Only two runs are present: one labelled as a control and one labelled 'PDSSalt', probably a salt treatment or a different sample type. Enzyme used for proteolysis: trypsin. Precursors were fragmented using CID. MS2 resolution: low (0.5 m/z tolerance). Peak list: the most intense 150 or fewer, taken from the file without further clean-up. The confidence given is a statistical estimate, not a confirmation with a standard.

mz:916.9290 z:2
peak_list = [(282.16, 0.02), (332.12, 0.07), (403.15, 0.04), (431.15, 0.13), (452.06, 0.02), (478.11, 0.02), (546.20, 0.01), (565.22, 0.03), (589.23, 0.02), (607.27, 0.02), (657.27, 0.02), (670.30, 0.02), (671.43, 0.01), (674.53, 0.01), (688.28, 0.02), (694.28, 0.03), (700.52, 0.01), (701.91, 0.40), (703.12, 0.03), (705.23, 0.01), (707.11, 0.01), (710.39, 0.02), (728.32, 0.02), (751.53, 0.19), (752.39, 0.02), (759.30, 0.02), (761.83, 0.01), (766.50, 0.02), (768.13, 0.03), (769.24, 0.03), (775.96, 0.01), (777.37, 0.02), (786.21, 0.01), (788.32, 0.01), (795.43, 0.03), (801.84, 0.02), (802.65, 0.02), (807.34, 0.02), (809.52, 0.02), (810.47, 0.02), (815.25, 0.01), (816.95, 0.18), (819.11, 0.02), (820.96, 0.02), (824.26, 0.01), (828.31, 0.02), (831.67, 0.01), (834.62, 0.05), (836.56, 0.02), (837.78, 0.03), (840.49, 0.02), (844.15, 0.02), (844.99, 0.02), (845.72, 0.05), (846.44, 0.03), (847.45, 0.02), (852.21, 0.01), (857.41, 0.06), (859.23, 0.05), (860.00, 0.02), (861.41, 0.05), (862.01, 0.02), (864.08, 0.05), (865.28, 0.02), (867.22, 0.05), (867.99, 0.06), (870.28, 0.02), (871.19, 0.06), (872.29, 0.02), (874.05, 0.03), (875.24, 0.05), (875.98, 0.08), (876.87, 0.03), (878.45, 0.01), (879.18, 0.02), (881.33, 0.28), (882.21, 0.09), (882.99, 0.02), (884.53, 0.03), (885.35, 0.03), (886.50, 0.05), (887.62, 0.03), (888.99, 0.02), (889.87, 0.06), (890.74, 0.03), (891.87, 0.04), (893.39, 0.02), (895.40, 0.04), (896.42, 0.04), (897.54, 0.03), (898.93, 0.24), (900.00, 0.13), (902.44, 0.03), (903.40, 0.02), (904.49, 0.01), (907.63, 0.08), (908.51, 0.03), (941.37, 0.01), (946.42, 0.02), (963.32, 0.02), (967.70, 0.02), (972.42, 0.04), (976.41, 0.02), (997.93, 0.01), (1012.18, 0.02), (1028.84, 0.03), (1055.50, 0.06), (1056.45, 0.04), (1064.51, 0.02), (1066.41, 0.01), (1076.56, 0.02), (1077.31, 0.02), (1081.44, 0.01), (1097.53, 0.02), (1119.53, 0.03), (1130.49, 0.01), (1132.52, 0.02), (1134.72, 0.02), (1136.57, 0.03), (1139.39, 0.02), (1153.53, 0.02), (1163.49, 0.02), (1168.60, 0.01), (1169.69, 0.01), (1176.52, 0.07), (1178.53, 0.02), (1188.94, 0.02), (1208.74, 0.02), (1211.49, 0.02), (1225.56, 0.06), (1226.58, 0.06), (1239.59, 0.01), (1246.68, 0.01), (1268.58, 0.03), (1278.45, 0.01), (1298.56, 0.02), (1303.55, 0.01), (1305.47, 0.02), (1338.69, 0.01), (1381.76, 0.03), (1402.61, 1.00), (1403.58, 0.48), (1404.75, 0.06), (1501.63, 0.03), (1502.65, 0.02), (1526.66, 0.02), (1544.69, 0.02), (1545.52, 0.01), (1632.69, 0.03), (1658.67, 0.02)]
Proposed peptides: {"TVMVPEGFDYELYNR": "99%"}
Modified residues: none | Precursor error: -0.9 ppm | Cleavages seen: 10 of 14 | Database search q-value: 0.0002 | Precursor neutral mass: 1831.843 Da | Order taken from the database: T1-V2, P5-E6, Y13-R15
Interpreted peaks: 565.22 (y4) | 694.28 (y5) | 857.41 (y6) | 972.42 (y7) | 1119.53 (y8) | 1176.52 (y9) | 1402.61 (y11) | 701.91 (y11++) | 1501.63 (y12) | 751.53 (y12++) | 1632.69 (y13) | 816.95 (y13++) | 332.12 (b3) | 431.15 (b4) | 861.41 (b8) | 976.41 (b9) | 1268.58 (b11) | 1381.76 (b12) | 403.15 (a4) | 1403.58 (y11 isotope) | 1502.65 (y12 isotope)